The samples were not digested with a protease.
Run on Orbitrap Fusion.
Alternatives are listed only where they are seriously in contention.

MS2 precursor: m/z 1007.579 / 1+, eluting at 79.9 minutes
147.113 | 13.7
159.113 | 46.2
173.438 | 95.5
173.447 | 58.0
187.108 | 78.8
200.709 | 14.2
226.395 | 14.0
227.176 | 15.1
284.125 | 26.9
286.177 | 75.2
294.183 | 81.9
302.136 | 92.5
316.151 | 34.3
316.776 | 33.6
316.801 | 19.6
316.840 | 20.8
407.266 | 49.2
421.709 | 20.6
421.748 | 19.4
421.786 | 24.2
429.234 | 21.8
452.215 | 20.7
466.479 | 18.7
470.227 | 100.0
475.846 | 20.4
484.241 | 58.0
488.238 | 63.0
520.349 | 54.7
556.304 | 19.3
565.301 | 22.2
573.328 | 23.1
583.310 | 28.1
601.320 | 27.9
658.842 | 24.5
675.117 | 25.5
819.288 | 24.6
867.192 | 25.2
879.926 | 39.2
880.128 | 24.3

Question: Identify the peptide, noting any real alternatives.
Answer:
#1 SVVSDILFK (99%)

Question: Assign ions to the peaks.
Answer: 147.113: y1 | 159.113: a2 | 187.108: b2 | 227.176: internal-IL | 284.125: internal-VSD-H2O | 286.177: b3 | 294.183: y2 | 302.136: internal-VSD | 316.151: internal-SDI | 407.266: y3 | 429.234: internal-SDIL | 470.227: b5-H2O | 488.238: b5 | 520.349: y4 | 573.328: a6 | 583.310: b6-H2O | 601.320: b6

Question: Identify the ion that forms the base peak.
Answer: Ion: b5-H2O. m/z: 470.227. Corresponds to the first 5 residues (SVVSD), charge 1+ after loss of water.

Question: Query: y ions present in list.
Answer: y1, y2, y3 and y4.

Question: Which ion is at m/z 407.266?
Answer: m/z 407.266 represents y3, namely the last 3 residues (LFK), charge 1+.